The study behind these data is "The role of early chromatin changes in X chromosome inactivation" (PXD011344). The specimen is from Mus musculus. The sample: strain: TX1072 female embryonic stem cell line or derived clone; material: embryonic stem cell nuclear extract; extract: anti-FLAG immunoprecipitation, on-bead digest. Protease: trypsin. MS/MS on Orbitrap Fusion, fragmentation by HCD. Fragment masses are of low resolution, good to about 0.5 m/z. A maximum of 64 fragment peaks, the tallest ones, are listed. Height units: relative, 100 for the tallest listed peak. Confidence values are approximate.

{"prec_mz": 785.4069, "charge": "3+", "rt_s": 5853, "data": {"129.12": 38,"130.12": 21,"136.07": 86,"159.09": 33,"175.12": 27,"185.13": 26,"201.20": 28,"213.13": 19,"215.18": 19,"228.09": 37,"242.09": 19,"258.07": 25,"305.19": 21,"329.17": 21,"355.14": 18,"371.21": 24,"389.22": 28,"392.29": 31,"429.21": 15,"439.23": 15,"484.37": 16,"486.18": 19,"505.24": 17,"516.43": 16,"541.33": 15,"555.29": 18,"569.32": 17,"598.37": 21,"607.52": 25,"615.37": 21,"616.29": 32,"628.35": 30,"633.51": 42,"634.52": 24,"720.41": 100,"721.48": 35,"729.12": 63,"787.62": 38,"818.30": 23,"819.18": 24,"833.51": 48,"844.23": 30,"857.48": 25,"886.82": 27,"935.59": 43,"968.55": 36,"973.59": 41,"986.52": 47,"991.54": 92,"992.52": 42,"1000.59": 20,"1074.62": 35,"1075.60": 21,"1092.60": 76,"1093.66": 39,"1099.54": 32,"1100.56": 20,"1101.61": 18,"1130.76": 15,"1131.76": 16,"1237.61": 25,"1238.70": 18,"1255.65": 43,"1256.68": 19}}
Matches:
#1 LNTSEALQELYTGTISQISSAK (confidence 99%)
Modified residues: none
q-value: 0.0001
Protein match: Microtubule-actin cross-linking factor 1, isoforms 1/2/3/4 (Macf1, Q9QXZ0)
Taxon: Mus musculus
Order taken from the database: L1-N2, S4-A6, L7-Q8, G13-T14, S20-K22
Assignments: 129.12 (y1-H2O); 136.07 (Imm-Y); 201.20 (y2-NH3); 228.09 (b2); 305.19 (y3); 329.17 (b3); 392.29 (y4); 429.21 (b8++); 505.24 (y5); 598.37 (b6-H2O); 615.37 (y6-H2O); 616.29 (b6); 628.35 (y12++); 633.51 (y6); 720.41 (y7); 721.48 (y7 M+1); 818.30 (b15++); 833.51 (y8); 857.48 (b8); 986.52 (b9); 991.54 (y10); 992.52 (y10 M+1); 1092.60 (y11); 1093.66 (y11 M+1); 1099.54 (b10); 1100.56 (b10 M+1); 1237.61 (y12-H2O); 1238.70 (y12-H2O M+1); 1255.65 (y12); 1256.68 (y12 M+1)